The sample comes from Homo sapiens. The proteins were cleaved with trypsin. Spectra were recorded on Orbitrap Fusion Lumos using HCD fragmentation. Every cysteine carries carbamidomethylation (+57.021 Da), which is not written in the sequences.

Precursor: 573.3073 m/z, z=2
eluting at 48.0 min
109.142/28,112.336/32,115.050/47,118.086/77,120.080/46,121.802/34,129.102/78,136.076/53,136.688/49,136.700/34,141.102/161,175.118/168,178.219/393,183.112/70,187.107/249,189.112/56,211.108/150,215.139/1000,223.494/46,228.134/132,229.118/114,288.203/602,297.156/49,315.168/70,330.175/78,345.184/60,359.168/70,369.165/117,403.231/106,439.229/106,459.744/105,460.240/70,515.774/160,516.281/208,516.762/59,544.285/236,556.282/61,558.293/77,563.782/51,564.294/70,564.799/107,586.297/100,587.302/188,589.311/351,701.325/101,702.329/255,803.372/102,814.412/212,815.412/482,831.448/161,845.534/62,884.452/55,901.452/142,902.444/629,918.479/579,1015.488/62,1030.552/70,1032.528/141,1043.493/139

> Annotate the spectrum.
y1 +R	175.118
y2 +L	288.203
y3 +D	403.231
y4 +W	589.311
y5 +K(gg)	831.448
y6 +S	918.479
y6++	459.744
y7 +N	1032.528
y7++	516.762
b2 +LN	228.134
b3 +S	315.168
y5-NH3	814.412
y6-NH3	901.452
y7-NH3	1015.488
b2-NH3	211.108
b3-H2O	297.156
prec-H2O++	564.294
prec-NH3++	564.799

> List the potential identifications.
LNSK(gg)WDLR - very high

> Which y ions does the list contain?
y1, y2, y3, y4, y5, y6 and y7.

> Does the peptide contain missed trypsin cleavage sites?
No, none.

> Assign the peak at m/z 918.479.
The ion at m/z 918.479 is y6, corresponding to the last 6 residues (SKWDLR), charge 1+.

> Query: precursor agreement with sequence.
The error is +1.0 ppm, given a calculated m/z of 573.3067.